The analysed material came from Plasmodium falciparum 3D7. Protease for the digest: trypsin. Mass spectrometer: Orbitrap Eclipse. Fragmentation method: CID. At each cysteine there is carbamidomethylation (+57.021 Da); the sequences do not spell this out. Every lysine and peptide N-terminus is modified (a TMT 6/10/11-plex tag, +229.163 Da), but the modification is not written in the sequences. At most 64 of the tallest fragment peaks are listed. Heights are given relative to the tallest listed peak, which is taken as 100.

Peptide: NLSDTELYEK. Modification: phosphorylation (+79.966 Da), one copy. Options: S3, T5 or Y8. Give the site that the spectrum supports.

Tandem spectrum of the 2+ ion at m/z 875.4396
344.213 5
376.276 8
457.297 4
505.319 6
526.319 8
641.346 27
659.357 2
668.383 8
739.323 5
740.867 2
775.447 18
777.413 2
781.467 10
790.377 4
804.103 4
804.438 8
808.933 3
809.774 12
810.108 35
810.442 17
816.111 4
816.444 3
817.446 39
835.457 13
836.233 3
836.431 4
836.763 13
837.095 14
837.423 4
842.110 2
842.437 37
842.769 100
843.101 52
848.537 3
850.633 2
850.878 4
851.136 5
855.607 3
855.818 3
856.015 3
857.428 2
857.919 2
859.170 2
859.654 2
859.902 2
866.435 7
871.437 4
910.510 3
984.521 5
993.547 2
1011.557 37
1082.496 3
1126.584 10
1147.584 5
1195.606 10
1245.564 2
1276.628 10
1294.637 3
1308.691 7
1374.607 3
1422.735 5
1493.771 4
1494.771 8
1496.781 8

The site of modification is S3; the peptide is NLS(ph)DTELYEK. The signal assigned to b4 at 739.323, y6 at 1011.557 and y7 at 1126.584 is compatible with S3 and not with T5. ion(s): y4 at 781.467, y6 at 1011.557 and y7 at 1126.584 | fits: S3 | does not fit: Y8.

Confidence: 99%
Fragment assignments: {"b1": 344.21, "y1": 376.28, "b2": 457.30, "y2": 505.32, "b3-H3PO4": 526.32, "b4-H3PO4": 641.35, "y3": 668.38, "b4": 739.32, "y4": 781.47, "precursor-H2O++": 866.44, "b6-H3PO4": 871.44, "y5": 910.51, "b7-H3PO4": 984.52, "y6-H2O": 993.55, "y6": 1011.56, "b7": 1082.50, "y7": 1126.58, "b8-H3PO4": 1147.58, "y8-H3PO4": 1195.61, "b8": 1245.56, "b9-H3PO4": 1276.63, "y9-H3PO4": 1308.69, "b9": 1374.61}